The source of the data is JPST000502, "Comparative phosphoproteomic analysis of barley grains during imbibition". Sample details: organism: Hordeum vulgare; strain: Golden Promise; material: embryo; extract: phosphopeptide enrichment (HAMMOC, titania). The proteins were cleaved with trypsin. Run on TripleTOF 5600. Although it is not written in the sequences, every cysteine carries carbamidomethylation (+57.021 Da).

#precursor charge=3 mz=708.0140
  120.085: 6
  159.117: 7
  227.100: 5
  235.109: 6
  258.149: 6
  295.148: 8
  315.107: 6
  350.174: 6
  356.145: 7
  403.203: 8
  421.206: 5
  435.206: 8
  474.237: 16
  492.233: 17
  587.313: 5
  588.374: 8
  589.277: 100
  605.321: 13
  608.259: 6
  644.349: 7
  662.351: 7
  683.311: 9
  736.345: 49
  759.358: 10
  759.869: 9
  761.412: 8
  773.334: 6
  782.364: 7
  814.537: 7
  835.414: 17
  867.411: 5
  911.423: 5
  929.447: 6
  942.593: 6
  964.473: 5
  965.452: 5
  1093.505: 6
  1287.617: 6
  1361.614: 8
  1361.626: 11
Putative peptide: SVYAALGVGGGPEEVFPGCQK
Confidence: firm
Close rivals: none close
Mods: only the fixed ones
Elemental formula: C94H144N24O30S
Share of listed intensity explained: 72%
Marked peaks: internal YA = 235.109, y2-17 = 258.149, b3 = 350.174, internal PEE = 356.145, b4-18 = 403.203, b4 = 421.206, y3 = 435.206, b5-18 = 474.237, y4 = 492.233, b6-18 = 587.313, y5 = 589.277, b6 = 605.321, b7-18 = 644.349, b7 = 662.351, y6 = 736.345, y15^2 = 759.358, b8 = 761.412, y7 = 835.414, y8 = 964.473, y9 = 1093.505, b14 = 1287.617, y13 = 1361.614